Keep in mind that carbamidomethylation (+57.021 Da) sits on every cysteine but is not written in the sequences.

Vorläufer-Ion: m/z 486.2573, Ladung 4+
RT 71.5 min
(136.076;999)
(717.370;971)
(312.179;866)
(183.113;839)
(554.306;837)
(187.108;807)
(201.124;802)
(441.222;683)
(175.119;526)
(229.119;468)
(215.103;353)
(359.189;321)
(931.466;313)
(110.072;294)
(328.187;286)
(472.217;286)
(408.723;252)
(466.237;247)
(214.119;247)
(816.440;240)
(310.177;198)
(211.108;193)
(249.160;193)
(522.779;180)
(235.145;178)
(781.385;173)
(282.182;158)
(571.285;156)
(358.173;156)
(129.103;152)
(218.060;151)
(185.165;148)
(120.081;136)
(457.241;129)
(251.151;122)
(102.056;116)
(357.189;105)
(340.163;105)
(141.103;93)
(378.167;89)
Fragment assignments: a1 102.056, immonium H 110.072, immonium Y 136.076, y1 175.119, int. DV-CO 187.108, a2 201.124, b2-H2O 211.108, int. VN 214.119, int. DV 215.103, b2 229.119, b3-H2O 310.177, y2 312.179, b3 328.187, int. NK[GG] 357.189, int. K[GG]D 358.173, y5(2+) 359.189, int. DVY 378.167, y6(2+) 408.723, y3 441.222, int. K[GG]DV 457.241, y7(2+) 466.237, int. NK[GG]D 472.217, y8(2+) 522.779, y4 554.306, int. VNK[GG]D 571.285, y5 717.370, b6-H2O 781.385, y6 816.440, y7 931.466
Interpretation: EVVNK[GG]DVLDVYIEHR (prob. 99%)
Chemical formula: C85H136N24O28
Precursor error: +2.3 ppm
Intensity explained: 83%
Bond coverage: 10 of 14
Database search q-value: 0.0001
Protein match: DNA replication licensing factor MCM7 (MCM7, P33993)
Protein positions: 92-106
Observed mass: 1941.000 Da

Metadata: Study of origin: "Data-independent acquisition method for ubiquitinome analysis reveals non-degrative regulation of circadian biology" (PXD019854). The sample derives from Homo sapiens. Lysis in SDC buffer, reduction/alkylation, trypsin/LysC digestion; basic reversed-phase fractionation into 96 fractions concatenated into pools; K-ε-GG antibody diGly enrichment; nanoLC (50 cm C18) on Q Exactive HF-X, DDA Top12 HCD for library. Sample details: strain: U2OS; material: cells; treatment: MG132 (proteasome inhibitor); dose: 10 µM; time: 4 h; medium: DMEM with 10% fetal bovine serum; extract: diGly (K-ε-GG) antibody enrichment; fraction: pool P1. The digest was prepared with trypsin. Fragmentation was carried out by HCD.